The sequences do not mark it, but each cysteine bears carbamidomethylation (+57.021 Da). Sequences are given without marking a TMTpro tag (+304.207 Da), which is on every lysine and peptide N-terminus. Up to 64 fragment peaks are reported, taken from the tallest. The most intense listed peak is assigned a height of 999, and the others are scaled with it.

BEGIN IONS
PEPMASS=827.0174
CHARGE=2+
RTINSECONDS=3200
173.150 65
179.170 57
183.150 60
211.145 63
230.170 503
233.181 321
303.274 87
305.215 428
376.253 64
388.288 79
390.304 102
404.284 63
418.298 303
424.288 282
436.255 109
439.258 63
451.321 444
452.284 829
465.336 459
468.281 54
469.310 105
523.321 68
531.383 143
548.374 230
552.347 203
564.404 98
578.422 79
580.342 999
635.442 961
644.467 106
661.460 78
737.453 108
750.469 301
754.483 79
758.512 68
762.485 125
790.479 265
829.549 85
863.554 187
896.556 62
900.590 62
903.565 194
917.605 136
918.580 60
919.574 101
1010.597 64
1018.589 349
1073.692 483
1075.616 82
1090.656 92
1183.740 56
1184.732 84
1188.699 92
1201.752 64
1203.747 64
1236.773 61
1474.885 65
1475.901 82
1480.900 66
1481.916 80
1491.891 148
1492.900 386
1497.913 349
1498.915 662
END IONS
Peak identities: no ion series assigned
Possible sequences: none found

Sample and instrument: The biological source of the sample is Homo sapiens. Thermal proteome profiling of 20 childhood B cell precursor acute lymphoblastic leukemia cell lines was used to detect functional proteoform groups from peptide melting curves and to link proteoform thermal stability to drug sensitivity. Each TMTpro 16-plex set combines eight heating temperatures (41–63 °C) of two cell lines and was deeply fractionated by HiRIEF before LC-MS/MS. The protease used was trypsin. These are HCD spectra acquired on Q Exactive HF.